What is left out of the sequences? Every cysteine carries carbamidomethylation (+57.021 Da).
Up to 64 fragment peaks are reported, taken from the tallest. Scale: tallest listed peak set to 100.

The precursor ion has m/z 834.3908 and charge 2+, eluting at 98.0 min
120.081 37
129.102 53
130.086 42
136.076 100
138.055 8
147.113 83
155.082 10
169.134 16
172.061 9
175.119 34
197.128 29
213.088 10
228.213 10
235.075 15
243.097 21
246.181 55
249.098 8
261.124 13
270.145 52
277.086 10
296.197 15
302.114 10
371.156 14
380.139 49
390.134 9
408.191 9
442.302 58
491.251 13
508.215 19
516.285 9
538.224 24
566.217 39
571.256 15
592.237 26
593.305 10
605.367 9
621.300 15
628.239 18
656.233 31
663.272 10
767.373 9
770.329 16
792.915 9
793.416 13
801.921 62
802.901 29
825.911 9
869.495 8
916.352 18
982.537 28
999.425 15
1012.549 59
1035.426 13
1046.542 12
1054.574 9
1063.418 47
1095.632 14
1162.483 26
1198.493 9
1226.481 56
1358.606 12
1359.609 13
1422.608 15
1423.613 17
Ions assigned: 120.081 -> Imm-F, 129.102 -> y1-18, 130.086 -> y1-17, 136.076 -> Imm-Y, 147.113 -> y1, 169.134 -> internal PV-28, 172.061 -> b1, 197.128 -> internal PV, 243.097 -> b2, 246.181 -> y2, 261.124 -> internal PY, 277.086 -> internal M[Oxidation]E, 296.197 -> internal PVV, 390.134 -> b3, 408.191 -> internal PYF, 442.302 -> y4, 571.256 -> internal PYFY, 592.237 -> b5-64, 605.367 -> y5, 628.239 -> a5, 656.233 -> b5, 767.373 -> internal PYFYPV, 916.352 -> b7, 999.425 -> b8-64, 1012.549 -> y8, 1035.426 -> a8, 1063.418 -> b8, 1162.483 -> b9-64, 1198.493 -> a9, 1226.481 -> b9, 1358.606 -> b11-64, 1359.609 -> b11-64 M+1, 1422.608 -> b11, 1423.613 -> b11 M+1
Best match: [Acetyl]-EAM[Oxidation]EHPYFYPVVK
Assignment confidence: fairly confident
Elemental formula: C79H110N16O22S | Calculated monoisotopic mass: 1666.7701 Da | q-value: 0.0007 | Taxon: Homo sapiens | Order not fixed by the main ion series: E4-H5, P6-Y7, P10-V11

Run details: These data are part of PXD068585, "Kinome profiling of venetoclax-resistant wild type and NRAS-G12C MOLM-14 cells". Species of origin: Homo sapiens. Sample conditions: strain: MOLM-14; material: cells; genotype: NRAS G12C; extract: multiplexed kinase inhibitor bead enrichment. Protease for the digest: trypsin. Acquisition: HCD on Q Exactive HF.